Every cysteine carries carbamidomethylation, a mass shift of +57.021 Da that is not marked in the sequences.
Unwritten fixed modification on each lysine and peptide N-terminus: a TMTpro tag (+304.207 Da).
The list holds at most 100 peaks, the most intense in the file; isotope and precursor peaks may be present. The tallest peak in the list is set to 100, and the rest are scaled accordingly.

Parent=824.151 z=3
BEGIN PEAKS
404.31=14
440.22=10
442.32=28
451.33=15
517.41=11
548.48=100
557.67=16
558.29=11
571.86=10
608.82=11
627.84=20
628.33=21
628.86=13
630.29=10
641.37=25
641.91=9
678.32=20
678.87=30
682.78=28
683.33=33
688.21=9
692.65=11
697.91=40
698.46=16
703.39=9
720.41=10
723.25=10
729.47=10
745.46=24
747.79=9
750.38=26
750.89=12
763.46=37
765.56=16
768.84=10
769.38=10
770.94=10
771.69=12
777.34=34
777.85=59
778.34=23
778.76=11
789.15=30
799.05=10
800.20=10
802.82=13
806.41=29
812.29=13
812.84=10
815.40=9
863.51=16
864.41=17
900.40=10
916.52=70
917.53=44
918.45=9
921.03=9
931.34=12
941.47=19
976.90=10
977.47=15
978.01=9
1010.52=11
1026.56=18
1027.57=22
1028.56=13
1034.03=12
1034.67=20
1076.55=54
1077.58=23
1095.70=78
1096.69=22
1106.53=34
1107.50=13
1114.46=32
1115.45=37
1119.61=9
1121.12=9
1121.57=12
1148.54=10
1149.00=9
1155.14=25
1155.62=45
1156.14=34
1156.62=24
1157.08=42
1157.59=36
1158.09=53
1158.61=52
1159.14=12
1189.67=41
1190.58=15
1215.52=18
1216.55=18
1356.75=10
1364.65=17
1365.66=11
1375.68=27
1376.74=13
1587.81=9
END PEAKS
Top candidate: VILDESDLWPDKK
How sure: 0.99
Not ruled out: none found
Monoisotopic mass: 2469.4301 Da; Matched intensity: 26%; From protein: ABC-type probable sulfate transporter, periplasmic binding protein (KY5_6340c, A0A291QIH2); Location: 228-240; Protein's organism: Streptomyces formicae; Neutral mass: 2469.431 Da
Peak annotations: 548.48 (y4(2+)); 1095.70 (y4); 1076.55 (b7); 1189.67 (b8); 697.91 (y6(2+)); 1375.68 (b9); 745.46 (b4); 1077.58 (b7 13C); 1096.69 (y4 13C); 863.51 (y9(2+)); 1190.58 (b8 13C); 451.33 (y1); 977.47 (y11(2+)); 404.31 (b1); 1376.74 (b9 13C); 1034.03 (y12(2+)); 1010.52 (b12(2+)); 517.41 (b2); 630.29 (b3); 799.05 (y8(2+)); 1587.81 (b11); 921.03 (y10(2+))

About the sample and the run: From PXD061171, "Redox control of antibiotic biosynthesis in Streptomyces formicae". Organism of origin: Streptomyces formicae. Experimental condition: material: whole-cell biomass; medium: SFM agar; time: 5 days growth. Proteins were proteolysed with trypsin. Acquisition details: instrument Orbitrap Eclipse, fragmentation CID. Fragments were measured at unit resolution, so match them within 0.5 m/z.